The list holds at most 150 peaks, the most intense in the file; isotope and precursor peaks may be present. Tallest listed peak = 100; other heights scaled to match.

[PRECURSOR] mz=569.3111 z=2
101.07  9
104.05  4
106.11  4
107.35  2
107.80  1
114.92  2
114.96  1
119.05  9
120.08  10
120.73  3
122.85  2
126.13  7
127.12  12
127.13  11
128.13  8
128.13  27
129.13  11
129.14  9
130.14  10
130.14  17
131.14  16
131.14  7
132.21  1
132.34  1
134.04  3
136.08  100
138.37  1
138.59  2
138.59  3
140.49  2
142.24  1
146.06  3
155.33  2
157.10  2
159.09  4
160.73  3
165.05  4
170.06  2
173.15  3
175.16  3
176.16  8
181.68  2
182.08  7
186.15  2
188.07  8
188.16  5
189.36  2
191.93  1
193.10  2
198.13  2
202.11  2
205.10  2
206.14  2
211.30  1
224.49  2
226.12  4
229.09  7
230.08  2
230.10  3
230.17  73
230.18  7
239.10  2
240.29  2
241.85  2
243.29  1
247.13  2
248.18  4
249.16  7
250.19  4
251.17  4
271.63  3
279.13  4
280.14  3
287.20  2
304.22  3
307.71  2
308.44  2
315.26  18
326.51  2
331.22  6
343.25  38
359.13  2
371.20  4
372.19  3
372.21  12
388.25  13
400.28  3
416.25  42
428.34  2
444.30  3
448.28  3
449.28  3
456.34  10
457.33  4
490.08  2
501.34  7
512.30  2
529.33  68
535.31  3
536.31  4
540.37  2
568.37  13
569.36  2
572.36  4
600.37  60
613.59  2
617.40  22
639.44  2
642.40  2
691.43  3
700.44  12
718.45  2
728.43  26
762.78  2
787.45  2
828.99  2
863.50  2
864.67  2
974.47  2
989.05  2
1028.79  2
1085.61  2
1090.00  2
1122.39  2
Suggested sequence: (tmt)-WLAQYID
Est. probability: 95%
PTMs: a TMT 6/10/11-plex tag on the N-terminus
Monoisotopic mass: 1136.6069 Da
Precursor error: +0.7 ppm
Share of listed intensity explained: 59%
Backbone bonds with an ion: 6 of 6
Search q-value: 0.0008
Protein match: small monomeric GTPase (Sar1, Q9NFN8)
Residues: 191-197
Neutral mass: 1136.608 Da
Order taken from the database: none
Explained peaks: 134.04 (y1) | 247.13 (y2) | 416.25 (b1) | 529.33 (b2) | 600.37 (b3) | 728.43 (b4) | 388.25 (a1) | 501.34 (a2) | 700.44 (a4) | 101.07 (imm Q) | 136.08 (imm Y) | 159.09 (imm W) | 230.17 (tag ion) | 126.13 (reporter) | 127.12 (reporter) | 127.13 (reporter) | 128.13 (reporter) | 128.13 (reporter) | 129.13 (reporter) | 129.14 (reporter) | 130.14 (reporter) | 130.14 (reporter) | 131.14 (reporter) | 131.14 (reporter)

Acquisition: Species of origin: Drosophila melanogaster. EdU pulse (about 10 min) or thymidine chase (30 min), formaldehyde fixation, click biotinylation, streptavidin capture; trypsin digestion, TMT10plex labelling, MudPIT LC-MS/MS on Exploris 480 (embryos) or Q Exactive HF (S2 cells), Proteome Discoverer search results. Recorded for this sample: material: whole embryos; time: 3-5 h after egg laying (post-MZT); extract: iPOND streptavidin pull-down of EdU-labelled nascent chromatin; multiplexed conditions: EdU pulse and thymidine chase replicates. Cleaved with trypsin. The technique used to fragment the peptides was HCD.